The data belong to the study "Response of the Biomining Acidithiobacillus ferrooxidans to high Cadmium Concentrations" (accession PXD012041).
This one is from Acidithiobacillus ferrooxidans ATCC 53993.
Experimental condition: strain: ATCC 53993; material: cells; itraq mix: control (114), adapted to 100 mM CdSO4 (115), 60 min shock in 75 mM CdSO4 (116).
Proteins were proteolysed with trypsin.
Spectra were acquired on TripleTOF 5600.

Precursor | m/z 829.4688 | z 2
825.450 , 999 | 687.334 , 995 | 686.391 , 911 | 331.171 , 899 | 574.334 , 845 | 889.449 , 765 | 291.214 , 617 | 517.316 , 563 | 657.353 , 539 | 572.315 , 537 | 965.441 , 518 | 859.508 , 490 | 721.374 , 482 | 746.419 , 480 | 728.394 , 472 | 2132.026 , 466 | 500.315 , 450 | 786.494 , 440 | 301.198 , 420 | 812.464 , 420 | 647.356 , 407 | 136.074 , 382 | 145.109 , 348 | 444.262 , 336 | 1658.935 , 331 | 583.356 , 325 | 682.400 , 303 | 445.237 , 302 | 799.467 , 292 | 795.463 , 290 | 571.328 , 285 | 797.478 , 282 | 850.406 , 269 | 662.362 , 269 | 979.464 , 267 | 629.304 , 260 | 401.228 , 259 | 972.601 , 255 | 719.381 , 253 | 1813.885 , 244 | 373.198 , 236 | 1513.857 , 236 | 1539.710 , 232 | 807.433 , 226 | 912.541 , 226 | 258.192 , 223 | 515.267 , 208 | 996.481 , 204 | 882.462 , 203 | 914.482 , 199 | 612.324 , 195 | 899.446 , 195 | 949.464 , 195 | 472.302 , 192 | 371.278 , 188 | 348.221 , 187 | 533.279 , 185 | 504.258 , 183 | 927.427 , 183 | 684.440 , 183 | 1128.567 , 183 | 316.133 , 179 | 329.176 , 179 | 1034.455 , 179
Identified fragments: 686.391 [y6]; 799.467 [y7 +L]; 912.541 [y8 +I]; 258.192 [b1 +(itraq4)-L]; 371.278 [b2 +L]; 500.315 [b3 +E]; 647.356 [b4 +M(ox)]; 746.419 [b5 +V]; 859.508 [b6 +I]; 972.601 [b7 +L]; 571.328 [y5-18]; 572.315 [y5-17]; 583.356 [b4-64]; 145.109 [cleaved tag]
Best hit: (itraq4)-LLEM(ox)VILPGGSK(itraq4)P 90%
Modified residues: an iTRAQ 4-plex tag on the N-terminus, oxidation on M4 and an iTRAQ 4-plex tag on K12 | Error: -30.0 ppm | Share of listed intensity explained: 23% | Backbone bonds with an ion: 7 of 12 | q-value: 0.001 | Source protein: PepSY domain-containing protein (DN052_11895, A0A2W1KFE5) | Location: 122-134 | Neutral mass: 1656.923 Da